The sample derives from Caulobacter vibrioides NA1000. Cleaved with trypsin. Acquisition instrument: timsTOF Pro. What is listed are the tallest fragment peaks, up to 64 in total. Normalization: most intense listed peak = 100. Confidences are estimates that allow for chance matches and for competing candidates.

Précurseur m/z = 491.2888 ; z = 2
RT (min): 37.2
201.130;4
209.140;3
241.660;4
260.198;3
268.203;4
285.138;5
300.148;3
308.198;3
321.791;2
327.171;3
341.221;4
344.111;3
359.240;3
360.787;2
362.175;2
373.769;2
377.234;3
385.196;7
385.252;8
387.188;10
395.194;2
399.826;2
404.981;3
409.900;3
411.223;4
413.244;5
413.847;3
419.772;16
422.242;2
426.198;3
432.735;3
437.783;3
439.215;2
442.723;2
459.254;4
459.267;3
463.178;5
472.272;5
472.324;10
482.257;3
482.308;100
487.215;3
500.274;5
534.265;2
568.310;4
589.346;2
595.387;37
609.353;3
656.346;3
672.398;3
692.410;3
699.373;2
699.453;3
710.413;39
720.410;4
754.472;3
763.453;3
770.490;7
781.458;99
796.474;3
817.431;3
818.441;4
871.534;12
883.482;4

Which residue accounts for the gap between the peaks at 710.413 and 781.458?
Observed difference: 71.045. Matching residue: alanine (A). Residue mass: 71.037.

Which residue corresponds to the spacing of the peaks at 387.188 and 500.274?
Difference 113.086, in line with leucine or isoleucine (L/I) (residue mass 113.084).

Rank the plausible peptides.
SLADLPPLR
Estimated confidence: confident, 99%

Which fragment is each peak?
482.308 y4
781.458 y7
710.413 y6
595.387 y5
387.188 b4
385.252 y3
500.274 b5
241.660 y4^2
692.410 y6-H2O
308.198 internal LPP
482.257 b5-H2O
763.453 y7-H2O

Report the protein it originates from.
Ribosomal RNA small subunit methyltransferase A (rsmA, A0A0H3C862), residues 2 to 10.

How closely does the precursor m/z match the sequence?
Referenced to the computed m/z of 491.2900, the error is -2.5 ppm.

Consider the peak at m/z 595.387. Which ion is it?
At m/z 595.387 the ion is y5, which denotes the last 5 residues (LPPLR), charge 1+.

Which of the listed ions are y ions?
y3, y4, y5, y6 and y7.